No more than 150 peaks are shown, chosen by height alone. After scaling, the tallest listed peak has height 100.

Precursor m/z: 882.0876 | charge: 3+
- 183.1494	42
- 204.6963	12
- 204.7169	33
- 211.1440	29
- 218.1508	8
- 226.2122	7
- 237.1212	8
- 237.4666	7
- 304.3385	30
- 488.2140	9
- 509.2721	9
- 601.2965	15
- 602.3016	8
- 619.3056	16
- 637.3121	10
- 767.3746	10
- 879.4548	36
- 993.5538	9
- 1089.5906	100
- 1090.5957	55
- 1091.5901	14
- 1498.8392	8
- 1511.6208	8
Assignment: SATYTLISDNDDC(cam)VPLLQEYQAK [uncertain]
Neutral mass: 2643.241 Da
Labelled peaks: internal PL-CO at 183.1494 | internal PL at 211.1440 | y(2) at 218.1508 | y(4) at 509.2721 | b(6)-H2O at 619.3056 | b(6) at 637.3121 | y(7) at 879.4548 | y(9) at 1089.5906 | y(9) isotope at 1090.5957 | y(9) 2nd isotope at 1091.5901

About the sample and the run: Source organism: Anopheles gambiae str. PEST. The study asks which steroid hormones control female post-mating biology in Anopheles gambiae and identifies a male-specific ecdysteroid (3D20E) and its activating phosphatase. For proteomics, 15N-labelled virgin females were mated to unlabelled males, and female atria were collected at 3, 12 and 24 hours post-mating, alongside virgin atria and virgin male accessory glands, to identify male ejaculate proteins. Soluble (supernatant) and insoluble (pellet) fractions were analysed separately. Conditions of this sample: material: female atrium (lower reproductive tract); treatment: mated to unlabelled male; time: 24 hours post-mating; extract: pellet (insoluble fraction). Proteins were cut into peptides with trypsin. Peptides were fragmented with HCD and the spectra were recorded on Q Exactive HF.